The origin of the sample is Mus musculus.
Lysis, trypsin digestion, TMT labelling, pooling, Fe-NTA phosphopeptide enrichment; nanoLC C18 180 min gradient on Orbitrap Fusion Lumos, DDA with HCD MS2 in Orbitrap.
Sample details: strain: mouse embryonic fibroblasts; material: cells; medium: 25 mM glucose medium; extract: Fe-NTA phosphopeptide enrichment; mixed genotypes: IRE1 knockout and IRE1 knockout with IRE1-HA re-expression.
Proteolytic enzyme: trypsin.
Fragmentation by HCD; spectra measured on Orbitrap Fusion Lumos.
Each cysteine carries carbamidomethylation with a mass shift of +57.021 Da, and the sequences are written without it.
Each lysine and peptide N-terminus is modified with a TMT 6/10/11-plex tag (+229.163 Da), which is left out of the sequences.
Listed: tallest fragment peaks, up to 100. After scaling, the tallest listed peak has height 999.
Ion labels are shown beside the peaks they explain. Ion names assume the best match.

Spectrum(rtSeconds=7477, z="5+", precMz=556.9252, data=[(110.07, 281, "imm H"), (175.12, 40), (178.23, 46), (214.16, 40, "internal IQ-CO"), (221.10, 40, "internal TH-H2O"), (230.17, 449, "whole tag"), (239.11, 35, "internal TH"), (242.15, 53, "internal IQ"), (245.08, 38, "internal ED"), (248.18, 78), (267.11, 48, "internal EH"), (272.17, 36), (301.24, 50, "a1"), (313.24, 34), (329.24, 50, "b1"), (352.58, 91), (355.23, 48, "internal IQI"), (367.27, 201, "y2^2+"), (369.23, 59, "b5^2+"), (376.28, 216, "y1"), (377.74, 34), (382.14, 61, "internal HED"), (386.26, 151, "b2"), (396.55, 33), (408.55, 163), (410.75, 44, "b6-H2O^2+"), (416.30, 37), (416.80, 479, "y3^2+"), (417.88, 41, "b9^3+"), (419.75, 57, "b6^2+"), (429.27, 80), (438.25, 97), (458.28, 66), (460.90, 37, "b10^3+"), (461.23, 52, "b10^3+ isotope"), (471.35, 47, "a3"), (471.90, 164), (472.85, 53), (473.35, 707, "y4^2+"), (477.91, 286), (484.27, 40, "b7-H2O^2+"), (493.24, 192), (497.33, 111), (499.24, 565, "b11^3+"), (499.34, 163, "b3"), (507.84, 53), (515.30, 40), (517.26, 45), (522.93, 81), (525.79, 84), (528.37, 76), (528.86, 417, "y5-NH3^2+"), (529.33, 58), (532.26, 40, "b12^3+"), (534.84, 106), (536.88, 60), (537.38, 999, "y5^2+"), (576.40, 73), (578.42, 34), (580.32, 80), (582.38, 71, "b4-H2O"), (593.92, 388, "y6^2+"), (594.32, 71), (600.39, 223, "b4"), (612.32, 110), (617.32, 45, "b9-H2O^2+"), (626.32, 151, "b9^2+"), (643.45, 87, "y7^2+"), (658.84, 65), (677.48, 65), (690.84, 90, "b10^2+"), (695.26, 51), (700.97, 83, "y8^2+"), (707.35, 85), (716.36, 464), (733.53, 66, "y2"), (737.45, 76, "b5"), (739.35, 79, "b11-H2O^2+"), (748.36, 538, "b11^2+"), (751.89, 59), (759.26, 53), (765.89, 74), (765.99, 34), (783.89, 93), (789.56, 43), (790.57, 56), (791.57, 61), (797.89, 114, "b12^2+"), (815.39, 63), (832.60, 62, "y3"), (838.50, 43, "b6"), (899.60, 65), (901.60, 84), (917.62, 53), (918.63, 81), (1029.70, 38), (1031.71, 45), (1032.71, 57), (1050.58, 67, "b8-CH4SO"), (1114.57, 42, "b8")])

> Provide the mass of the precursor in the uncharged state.
2779.590 Da, found by subtracting 1.00728 from the m/z and multiplying the difference by 5.

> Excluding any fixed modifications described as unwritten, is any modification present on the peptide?
Yes. Modification list: oxidation on M7.

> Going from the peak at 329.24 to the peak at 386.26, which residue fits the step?
The gap equals 57.02 and corresponds to glycine (G), which has a residue mass of 57.02.

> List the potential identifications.
1. VGLTHTM(ox)EHEDVIQIVKK (confidence 0.99)

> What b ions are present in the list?
b1, b2, b3, b4, b5, b6, b8, b9, b10, b11 and b12.